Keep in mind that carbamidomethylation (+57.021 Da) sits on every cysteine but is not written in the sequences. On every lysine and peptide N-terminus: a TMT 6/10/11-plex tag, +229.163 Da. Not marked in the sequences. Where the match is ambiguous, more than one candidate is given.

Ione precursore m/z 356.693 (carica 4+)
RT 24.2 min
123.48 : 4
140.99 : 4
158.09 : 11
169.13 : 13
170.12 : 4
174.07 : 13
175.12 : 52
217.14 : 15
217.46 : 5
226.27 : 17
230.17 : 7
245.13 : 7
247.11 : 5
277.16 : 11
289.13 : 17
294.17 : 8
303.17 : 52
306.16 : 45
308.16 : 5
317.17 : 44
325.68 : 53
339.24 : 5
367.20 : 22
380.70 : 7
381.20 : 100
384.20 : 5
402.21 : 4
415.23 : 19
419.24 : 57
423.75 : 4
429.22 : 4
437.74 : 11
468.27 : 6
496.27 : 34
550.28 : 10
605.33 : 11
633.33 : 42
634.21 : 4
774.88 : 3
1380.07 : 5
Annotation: y_1 175.12, y_2 306.16, y_3 419.24, y_4 550.28, b_2 496.27, b_3 633.33, b_3++ 317.17, b_4++ 381.20, b_5++ 437.74, y_1-NH3 158.09, y_2-NH3 289.13, b_3-H2O++ 308.16, b_5-NH3++ 429.22, a_1 339.24, a_2 468.27, a_3 605.33, int LM-CO 217.14, int LM 245.13, whole tag 230.17
Sequence: HEHQLMLMR (confidence 99%)
Modified residues: only the fixed ones
Calculated mass: 1422.7427 Da
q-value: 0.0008
Protein: Paraspeckle component 1 (PSPC1, Q8WXF1)
Residues: 313-321
Observed mass: 1422.743 Da
Order taken from the database: H1-E2

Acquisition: Taxonomy: Homo sapiens. Sample details: strain: SaOS-2; material: osteosarcoma cells; tmt mix: MST4 overexpression and empty vector control, three replicates each. The proteins had been digested by trypsin. Setup: Orbitrap Fusion, HCD.